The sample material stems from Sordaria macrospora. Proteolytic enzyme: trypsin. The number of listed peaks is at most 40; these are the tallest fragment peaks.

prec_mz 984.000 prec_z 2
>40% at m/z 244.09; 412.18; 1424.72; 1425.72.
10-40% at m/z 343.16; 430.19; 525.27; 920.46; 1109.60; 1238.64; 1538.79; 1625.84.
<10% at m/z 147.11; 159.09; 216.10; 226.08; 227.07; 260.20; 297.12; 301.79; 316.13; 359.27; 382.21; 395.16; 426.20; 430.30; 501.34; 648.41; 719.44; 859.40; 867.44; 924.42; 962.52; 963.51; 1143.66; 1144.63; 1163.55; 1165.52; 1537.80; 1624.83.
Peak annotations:
147.11	y1
159.09	Imm-W
216.10	a2
226.08	b2-H2O
227.07	b2-NH3
244.09	b2
260.20	y2
316.13	int(WE)
343.16	b3
359.27	y3
412.18	b4-H2O
430.19	b4
430.30	y4
501.34	y5
525.27	b5-H2O
648.41	y6
719.44	y7
962.52	y9
1109.60	y10
1238.64	y11
1424.72	y12
1425.72	y12 isotope
1537.80	y13
1624.83	y14
Proposed peptide: DQVSIWEFNEAFAAVIK
Assignment confidence: confident
Alternatives: none
Modified residues: none | Elemental formula: C92H135N21O27 | Calculated mass: 1965.9836 Da | Explained intensity: 83% | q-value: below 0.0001 | Order taken from the database: D1-Q2, N9-E10